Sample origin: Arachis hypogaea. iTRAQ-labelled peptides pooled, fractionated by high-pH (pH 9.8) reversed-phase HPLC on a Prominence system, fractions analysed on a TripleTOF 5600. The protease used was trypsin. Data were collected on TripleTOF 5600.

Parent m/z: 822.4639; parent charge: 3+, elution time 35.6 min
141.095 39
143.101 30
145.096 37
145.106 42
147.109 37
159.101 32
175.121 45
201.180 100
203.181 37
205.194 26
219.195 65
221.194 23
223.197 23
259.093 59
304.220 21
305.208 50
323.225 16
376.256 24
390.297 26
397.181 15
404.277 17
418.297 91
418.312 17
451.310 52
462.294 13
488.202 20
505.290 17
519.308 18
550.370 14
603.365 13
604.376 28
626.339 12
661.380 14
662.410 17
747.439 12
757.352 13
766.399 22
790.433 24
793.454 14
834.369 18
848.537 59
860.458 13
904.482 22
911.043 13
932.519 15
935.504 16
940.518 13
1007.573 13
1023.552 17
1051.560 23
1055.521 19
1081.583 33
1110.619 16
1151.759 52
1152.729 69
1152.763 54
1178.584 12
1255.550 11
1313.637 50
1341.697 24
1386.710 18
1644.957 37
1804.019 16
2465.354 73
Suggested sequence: [iTRAQ8plex]-LWGENFFDPATK[iTRAQ8plex]K[iTRAQ8plex], 0.99
PTMs: an iTRAQ 8-plex tag on the N-terminus, an iTRAQ 8-plex tag on K12 and an iTRAQ 8-plex tag on K13
Molecular formula: C95[13C]21H177N26[15N]3O29
Calculated monoisotopic mass: 2464.3883 Da
Precursor mass error: -7.5 ppm
Intensity explained: 21%
Neutral mass: 2464.370 Da
Residues the ladder does not order: G3-E4, F7-D8, P9-K12
Matched peaks:
141.095 39 unassigned
143.101 30 unassigned
145.096 37 unassigned
145.106 42 unassigned
147.109 37 unassigned
159.101 32 unassigned
175.121 45 unassigned
201.180 100 unassigned
203.181 37 unassigned
205.194 26 unassigned
219.195 65 unassigned
221.194 23 unassigned
223.197 23 unassigned
259.093 59 unassigned
304.220 21 unassigned
305.208 50 unassigned
323.225 16 unassigned
376.256 24 unassigned
390.297 26 a1
397.181 15 unassigned
404.277 17 unassigned
418.297 91 b1
418.312 17 unassigned
451.310 52 y1
462.294 13 unassigned
488.202 20 unassigned
505.290 17 unassigned
519.308 18 unassigned
550.370 14 unassigned
603.365 13 unassigned
604.376 28 b2
626.339 12 unassigned
661.380 14 unassigned
662.410 17 unassigned
747.439 12 unassigned
757.352 13 unassigned
766.399 22 unassigned
790.433 24 b4
793.454 14 unassigned
834.369 18 unassigned
848.537 59 unassigned
860.458 13 unassigned
904.482 22 b5
911.043 13 unassigned
932.519 15 unassigned
935.504 16 unassigned
940.518 13 unassigned
1007.573 13 unassigned
1023.552 17 a6
1051.560 23 b6
1055.521 19 unassigned
1081.583 33 unassigned
1110.619 16 unassigned
1151.759 52 unassigned
1152.729 69 unassigned
1152.763 54 y5
1178.584 12 unassigned
1255.550 11 unassigned
1313.637 50 b8
1341.697 24 unassigned
1386.710 18 unassigned
1644.957 37 unassigned
1804.019 16 unassigned
2465.354 73 unassigned